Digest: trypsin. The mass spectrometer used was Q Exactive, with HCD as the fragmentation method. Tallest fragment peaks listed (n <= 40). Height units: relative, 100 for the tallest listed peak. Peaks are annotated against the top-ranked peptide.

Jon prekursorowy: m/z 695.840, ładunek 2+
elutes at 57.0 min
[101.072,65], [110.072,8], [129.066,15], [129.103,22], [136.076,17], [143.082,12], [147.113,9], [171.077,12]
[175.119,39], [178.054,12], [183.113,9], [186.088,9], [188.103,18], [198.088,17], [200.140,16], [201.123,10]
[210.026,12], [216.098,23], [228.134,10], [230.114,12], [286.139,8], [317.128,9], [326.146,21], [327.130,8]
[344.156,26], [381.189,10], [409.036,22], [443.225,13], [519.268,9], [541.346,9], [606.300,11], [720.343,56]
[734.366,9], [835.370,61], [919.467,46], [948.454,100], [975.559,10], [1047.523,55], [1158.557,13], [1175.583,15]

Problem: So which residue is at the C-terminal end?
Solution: That is arginine (R).

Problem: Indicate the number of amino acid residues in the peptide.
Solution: 12 residues long.

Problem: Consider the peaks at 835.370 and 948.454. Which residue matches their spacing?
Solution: With a residue mass of 113.084, leucine or isoleucine (L/I) matches the gap of 113.084.

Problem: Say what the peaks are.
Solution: 101.072 (immonium Q), 175.119 (y1+), 188.103 (a2+), 198.088 (b2-H2O+), 200.140 (internal-QV-CO), 216.098 (b2+), 228.134 (internal-QV), 230.114 (internal-TQ), 326.146 (b3-H2O+), 327.130 (b3-NH3+), 344.156 (b3+), 443.225 (b4+), 519.268 (y4+), 606.300 (y5+), 720.343 (y6+), 835.370 (y7+), 948.454 (y8+), 1047.523 (y9+), 1158.557 (y10-NH3+), 1175.583 (y10+)

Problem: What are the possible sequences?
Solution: NTQVIDNSSAWR
How sure: 99%
Alternatives: none